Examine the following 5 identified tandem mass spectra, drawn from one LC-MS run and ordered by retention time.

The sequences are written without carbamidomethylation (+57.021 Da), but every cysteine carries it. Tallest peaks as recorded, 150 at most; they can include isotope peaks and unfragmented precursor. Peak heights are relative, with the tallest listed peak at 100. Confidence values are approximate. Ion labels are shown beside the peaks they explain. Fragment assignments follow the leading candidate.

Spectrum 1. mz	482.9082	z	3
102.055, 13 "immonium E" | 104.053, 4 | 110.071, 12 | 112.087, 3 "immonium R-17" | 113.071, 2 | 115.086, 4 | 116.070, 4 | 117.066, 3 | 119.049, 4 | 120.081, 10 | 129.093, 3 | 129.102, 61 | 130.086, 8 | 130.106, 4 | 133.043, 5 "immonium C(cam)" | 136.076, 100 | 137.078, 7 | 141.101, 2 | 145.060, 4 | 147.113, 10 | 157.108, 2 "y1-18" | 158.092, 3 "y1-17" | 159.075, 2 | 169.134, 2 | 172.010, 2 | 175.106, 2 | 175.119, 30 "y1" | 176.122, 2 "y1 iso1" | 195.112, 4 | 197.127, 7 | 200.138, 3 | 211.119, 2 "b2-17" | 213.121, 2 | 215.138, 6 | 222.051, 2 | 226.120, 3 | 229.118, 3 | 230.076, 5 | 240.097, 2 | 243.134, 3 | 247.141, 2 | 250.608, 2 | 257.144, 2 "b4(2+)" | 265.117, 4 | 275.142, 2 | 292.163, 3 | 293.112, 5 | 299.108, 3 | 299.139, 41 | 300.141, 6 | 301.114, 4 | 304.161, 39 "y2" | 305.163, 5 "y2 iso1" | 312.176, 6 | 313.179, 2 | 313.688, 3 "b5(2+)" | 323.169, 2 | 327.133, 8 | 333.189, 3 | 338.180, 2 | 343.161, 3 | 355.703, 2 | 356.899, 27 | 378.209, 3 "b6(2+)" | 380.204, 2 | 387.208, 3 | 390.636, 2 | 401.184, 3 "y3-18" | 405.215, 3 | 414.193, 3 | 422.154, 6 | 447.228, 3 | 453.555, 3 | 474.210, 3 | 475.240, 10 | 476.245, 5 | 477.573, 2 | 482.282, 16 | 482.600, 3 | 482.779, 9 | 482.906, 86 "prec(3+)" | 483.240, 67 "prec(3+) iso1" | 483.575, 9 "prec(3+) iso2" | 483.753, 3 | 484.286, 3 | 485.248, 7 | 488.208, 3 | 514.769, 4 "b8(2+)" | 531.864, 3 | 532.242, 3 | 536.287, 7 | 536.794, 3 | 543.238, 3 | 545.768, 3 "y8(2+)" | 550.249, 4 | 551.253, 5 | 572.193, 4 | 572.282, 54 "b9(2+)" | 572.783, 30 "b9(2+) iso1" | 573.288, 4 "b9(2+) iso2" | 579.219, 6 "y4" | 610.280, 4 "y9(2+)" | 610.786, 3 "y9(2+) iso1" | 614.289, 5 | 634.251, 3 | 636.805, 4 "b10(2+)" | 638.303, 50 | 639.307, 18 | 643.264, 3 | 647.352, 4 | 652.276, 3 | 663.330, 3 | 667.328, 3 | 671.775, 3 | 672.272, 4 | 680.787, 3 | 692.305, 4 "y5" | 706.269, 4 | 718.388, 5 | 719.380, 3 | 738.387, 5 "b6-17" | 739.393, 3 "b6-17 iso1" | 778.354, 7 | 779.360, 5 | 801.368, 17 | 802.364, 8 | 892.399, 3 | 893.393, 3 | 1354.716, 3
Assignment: ARERLELCDER, 0.99
Monoisotopic mass: 1445.7045 Da
Source protein: Cytochrome b-c1 complex subunit 6, mitochondrial (UQCRH, P07919)
Observed mass: 1445.703 Da
Stretches of unproven order: A1-R2

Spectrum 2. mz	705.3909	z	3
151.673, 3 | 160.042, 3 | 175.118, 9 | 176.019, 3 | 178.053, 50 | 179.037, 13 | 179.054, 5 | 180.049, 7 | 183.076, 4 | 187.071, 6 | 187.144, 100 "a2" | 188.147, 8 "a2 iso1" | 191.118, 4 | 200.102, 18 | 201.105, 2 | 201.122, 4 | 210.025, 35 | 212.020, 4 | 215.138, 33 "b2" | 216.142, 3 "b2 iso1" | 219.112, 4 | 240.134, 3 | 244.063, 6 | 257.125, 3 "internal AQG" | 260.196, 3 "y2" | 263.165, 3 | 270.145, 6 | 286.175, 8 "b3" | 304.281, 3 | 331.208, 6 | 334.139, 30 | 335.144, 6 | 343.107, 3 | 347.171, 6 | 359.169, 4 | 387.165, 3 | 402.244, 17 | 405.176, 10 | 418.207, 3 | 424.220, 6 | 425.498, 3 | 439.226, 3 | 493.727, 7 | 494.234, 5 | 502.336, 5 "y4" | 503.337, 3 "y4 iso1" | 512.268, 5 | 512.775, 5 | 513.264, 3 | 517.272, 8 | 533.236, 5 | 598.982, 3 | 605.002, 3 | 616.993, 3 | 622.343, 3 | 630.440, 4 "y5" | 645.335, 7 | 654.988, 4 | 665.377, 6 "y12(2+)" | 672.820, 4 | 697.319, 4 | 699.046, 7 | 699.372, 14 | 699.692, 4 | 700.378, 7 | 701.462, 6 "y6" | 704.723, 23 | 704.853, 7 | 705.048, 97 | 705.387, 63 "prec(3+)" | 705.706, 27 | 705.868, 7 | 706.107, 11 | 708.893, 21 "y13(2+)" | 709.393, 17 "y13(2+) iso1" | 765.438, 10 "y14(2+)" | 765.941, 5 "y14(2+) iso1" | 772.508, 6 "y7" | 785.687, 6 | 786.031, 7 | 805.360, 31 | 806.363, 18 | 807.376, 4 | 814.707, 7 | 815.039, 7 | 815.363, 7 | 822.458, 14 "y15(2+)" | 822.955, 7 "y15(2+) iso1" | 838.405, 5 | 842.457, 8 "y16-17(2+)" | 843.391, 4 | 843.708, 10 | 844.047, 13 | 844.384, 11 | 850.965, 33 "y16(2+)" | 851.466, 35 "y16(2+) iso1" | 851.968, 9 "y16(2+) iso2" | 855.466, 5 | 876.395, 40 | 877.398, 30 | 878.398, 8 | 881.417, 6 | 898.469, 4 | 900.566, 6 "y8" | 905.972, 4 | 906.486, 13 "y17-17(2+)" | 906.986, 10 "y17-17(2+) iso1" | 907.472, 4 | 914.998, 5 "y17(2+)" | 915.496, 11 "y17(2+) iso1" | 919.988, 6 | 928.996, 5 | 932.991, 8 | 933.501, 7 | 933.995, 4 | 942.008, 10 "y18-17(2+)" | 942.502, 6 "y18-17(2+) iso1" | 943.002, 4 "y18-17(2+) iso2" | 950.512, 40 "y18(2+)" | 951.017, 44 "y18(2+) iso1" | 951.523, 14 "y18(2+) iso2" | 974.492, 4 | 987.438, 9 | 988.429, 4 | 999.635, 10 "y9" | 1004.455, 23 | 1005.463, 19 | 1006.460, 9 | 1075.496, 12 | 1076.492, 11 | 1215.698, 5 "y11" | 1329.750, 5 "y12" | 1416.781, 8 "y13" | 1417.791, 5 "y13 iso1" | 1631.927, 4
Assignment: TIAQGNLSNTDVQAAKNKLK, 0.99
Monoisotopic mass: 2113.1491 Da
Source protein: Cytochrome b-c1 complex subunit 2, mitochondrial (UQCRC2, P22695)
Observed mass: 2113.151 Da
Stretches of unproven order: T1-I2, T10-D11, N17-K18, L19-K20

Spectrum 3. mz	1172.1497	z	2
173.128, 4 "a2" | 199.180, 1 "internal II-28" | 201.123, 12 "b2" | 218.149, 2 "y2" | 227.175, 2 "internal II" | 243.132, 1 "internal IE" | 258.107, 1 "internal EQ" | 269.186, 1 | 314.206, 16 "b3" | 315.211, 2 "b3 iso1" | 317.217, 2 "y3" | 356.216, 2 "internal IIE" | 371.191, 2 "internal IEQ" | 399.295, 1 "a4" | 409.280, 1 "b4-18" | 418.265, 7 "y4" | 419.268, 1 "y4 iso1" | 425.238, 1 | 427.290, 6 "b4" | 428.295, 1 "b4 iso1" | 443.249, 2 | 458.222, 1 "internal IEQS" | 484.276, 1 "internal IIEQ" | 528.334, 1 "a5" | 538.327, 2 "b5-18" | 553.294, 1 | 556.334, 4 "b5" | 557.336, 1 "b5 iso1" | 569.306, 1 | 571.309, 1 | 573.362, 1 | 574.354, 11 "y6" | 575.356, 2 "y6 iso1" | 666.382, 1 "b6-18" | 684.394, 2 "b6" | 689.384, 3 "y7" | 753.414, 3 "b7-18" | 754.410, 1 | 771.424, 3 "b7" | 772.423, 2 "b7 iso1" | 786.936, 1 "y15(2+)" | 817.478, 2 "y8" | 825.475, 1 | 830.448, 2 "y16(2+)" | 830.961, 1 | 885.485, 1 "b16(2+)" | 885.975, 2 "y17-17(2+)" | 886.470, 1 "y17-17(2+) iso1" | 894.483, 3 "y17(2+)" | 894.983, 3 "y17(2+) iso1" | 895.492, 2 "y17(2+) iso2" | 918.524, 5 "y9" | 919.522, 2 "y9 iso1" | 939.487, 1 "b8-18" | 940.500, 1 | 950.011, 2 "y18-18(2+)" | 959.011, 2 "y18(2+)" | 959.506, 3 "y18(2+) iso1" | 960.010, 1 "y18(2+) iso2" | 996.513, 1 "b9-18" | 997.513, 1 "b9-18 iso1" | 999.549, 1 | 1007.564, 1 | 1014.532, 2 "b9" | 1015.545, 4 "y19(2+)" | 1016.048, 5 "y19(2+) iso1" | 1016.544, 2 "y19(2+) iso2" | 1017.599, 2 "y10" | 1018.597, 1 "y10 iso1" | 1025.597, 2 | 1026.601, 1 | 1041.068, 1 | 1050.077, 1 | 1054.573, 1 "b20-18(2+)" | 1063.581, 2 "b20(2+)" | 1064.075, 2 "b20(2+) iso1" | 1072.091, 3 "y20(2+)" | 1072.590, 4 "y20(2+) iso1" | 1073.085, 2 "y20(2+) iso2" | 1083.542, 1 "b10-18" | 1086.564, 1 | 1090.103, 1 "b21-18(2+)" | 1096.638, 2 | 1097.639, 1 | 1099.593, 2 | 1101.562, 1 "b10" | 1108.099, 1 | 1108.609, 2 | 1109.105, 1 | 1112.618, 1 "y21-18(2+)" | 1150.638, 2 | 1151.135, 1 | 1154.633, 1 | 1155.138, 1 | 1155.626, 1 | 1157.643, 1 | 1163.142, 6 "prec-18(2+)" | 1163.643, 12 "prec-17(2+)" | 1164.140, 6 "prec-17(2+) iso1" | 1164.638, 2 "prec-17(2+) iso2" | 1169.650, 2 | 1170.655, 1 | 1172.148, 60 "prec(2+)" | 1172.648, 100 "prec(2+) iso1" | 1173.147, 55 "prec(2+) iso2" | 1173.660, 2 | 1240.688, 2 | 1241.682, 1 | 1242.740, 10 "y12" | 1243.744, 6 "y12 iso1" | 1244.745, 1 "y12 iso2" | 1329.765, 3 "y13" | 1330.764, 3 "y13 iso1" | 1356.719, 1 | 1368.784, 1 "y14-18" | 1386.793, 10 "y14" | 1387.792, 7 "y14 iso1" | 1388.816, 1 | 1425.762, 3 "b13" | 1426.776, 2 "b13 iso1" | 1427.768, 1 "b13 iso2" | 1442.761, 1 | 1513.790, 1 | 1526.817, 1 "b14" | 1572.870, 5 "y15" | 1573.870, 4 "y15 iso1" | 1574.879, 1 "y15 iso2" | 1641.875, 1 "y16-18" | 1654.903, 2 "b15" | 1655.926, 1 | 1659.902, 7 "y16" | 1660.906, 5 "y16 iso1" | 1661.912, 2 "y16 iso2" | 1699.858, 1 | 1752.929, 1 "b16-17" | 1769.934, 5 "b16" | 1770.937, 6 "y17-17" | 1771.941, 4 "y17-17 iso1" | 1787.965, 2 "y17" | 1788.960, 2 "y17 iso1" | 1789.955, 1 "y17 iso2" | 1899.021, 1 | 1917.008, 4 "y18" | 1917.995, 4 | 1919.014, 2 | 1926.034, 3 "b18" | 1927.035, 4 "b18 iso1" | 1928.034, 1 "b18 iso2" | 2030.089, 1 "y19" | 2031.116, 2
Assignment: TVIIEQSWGSPKVTKDGVTVAK, 0.99
Monoisotopic mass: 2342.2846 Da
Observed mass: 2342.285 Da
Stretches of unproven order: T1-V2, P11-K12, G17-V18, A21-K22

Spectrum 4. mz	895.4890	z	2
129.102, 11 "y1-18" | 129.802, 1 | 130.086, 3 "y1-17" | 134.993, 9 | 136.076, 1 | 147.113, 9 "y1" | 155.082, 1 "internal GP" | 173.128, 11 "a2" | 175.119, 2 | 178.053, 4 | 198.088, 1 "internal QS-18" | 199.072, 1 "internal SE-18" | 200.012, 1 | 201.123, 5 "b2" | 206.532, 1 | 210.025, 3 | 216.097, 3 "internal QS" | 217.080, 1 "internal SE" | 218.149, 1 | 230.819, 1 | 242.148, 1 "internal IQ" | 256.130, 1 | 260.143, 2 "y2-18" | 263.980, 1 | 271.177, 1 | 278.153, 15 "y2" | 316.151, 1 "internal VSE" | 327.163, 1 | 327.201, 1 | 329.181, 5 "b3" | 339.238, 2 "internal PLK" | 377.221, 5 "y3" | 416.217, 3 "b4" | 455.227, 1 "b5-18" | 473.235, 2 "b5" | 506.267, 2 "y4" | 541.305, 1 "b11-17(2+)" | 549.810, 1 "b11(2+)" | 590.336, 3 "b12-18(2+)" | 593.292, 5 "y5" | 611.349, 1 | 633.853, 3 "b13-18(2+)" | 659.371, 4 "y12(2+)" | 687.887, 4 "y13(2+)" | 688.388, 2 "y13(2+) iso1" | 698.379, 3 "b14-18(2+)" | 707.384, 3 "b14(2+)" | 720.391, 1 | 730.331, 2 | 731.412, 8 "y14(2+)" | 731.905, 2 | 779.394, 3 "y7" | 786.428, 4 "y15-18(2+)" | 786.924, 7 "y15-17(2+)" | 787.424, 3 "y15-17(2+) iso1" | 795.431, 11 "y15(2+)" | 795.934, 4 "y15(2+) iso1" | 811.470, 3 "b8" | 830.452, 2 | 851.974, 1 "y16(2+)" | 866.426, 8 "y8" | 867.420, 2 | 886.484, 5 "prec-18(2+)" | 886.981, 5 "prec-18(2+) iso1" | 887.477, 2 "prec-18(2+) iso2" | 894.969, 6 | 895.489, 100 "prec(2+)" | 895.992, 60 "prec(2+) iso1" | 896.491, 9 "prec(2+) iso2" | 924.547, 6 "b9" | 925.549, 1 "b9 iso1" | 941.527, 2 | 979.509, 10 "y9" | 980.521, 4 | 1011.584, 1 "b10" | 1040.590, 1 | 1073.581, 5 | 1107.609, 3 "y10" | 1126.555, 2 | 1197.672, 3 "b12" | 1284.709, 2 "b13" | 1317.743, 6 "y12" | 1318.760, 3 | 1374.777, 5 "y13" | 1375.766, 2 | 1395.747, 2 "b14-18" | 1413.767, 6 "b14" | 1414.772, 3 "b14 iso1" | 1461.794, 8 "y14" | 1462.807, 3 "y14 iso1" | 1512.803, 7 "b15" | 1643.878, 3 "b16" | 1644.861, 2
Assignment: SIQSGPLKISSVSEVMK, 0.99
Monoisotopic mass: 1788.9655 Da
Source protein: MICOS complex subunit MIC60 (IMMT, Q16891)
Observed mass: 1788.963 Da
Stretches of unproven order: P6-L7

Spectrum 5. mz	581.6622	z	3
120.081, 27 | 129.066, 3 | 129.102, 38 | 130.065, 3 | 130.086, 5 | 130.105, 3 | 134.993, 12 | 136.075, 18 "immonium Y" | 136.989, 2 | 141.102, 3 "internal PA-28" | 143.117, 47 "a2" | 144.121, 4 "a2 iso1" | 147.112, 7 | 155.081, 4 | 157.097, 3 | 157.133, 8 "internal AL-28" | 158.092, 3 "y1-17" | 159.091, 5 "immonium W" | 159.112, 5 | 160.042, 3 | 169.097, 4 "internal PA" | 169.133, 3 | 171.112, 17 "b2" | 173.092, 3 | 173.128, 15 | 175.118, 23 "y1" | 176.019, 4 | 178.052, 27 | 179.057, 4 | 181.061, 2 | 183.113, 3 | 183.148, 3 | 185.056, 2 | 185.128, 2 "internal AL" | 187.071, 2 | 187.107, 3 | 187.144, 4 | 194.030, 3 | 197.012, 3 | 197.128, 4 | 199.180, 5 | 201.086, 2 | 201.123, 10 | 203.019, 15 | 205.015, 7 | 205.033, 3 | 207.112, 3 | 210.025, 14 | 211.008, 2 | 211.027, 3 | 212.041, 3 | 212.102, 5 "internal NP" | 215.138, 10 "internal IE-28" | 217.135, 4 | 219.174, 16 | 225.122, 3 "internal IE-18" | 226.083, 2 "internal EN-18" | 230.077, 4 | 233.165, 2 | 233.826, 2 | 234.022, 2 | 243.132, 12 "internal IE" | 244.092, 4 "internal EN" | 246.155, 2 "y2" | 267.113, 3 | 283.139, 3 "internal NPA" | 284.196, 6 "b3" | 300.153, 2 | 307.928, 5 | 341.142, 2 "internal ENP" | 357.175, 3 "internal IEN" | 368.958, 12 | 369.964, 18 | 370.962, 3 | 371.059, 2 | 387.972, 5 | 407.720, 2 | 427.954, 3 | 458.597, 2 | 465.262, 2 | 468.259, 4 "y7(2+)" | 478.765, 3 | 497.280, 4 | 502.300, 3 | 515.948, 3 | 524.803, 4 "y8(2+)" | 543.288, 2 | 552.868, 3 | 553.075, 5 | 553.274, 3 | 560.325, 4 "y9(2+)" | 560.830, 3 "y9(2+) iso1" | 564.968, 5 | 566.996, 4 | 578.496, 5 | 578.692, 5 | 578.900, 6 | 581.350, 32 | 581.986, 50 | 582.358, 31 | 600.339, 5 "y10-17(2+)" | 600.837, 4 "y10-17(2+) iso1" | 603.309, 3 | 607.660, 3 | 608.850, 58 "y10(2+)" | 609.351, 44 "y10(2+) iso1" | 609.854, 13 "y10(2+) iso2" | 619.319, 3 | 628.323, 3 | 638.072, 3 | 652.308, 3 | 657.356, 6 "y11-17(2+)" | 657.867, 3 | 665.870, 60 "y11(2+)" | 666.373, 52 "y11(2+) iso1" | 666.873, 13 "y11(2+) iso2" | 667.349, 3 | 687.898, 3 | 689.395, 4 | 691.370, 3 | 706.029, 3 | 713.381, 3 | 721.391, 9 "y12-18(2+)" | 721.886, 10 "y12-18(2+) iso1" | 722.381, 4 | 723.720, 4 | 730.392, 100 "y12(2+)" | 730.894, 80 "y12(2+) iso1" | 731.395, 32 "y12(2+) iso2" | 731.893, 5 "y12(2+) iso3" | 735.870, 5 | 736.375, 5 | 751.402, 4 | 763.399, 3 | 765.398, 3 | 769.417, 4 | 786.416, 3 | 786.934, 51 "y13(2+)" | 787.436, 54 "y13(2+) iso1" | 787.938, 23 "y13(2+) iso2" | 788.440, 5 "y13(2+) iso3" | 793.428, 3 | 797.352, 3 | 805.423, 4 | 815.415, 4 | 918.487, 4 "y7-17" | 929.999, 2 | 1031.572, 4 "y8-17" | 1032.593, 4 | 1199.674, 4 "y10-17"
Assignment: GLIENPALLRWAYAR, 0.99
Monoisotopic mass: 1741.9628 Da
Source protein: NADH dehydrogenase [ubiquinone] 1 beta subcomplex subunit 4 (NDUFB4, O95168)
Observed mass: 1741.965 Da
Stretches of unproven order: G1-L2, L9-Y13

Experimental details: Organisms in this study: Homo sapiens and Mus musculus. The enzyme used for digestion was trypsin. Measured on Q Exactive.